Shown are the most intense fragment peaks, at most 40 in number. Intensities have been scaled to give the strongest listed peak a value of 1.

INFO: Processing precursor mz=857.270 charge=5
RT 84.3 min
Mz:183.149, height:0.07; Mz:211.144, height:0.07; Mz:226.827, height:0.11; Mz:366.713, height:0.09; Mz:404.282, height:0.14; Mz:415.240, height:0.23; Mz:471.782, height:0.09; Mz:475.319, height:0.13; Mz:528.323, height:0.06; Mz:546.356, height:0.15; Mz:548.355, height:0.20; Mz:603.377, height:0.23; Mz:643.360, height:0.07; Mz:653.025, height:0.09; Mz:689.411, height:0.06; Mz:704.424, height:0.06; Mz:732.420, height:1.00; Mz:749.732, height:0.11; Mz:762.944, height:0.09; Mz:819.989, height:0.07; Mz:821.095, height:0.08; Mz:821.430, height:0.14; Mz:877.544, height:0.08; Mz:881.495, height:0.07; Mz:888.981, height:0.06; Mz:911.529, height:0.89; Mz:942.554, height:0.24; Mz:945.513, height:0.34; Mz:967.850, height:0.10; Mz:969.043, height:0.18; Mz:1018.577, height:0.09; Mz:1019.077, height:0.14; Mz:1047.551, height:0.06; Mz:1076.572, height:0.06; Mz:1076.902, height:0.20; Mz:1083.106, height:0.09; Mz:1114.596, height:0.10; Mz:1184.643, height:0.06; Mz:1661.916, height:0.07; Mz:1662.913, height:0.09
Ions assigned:
| m/z | ion |
|---|---|
| 548.355 | y4 |
| 945.513 | y8 |
| 689.411 | y9^2 |
| 762.944 | y10^2 |
| 911.529 | y13^2 |
| 969.043 | y14^2 |
| 1018.577 | y15^2 |
| 1076.572 | y25^3 |
| 404.282 | b1 |
| 475.319 | b2 |
| 546.356 | b3 |
| 603.377 | b4 |
| 732.420 | b5 |
| 942.554 | b7 |
| 881.495 | b14^2 |
| 749.732 | b18^3 |
| 821.095 | b20^3 |
| 704.424 | a5 |
| 183.149 | int PL-CO |
| 211.144 | int PL |
| 877.544 | int PSLFK[+304.2071] |
| 821.430 | b20^3 M+1 |
| 1019.077 | y15^2 M+1 |
| 1076.902 | y25^3 M+1 |
Rank 1: [+304.2071]-VAAGEPLLAQQHIEGHYQVDPSLFK[+304.2071]PNADFLLR [fairly high]
Modified residues: a TMTpro tag on the N-terminus and a TMTpro tag on K25; Bond coverage: 15 of 32; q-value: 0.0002; Order not shown by the fragments: P6-L7, A9-E14, G15-Q18, P21-L23, P26-D29, F30-R33

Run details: Digest: trypsin. Mass spectrometer: Orbitrap Fusion Lumos.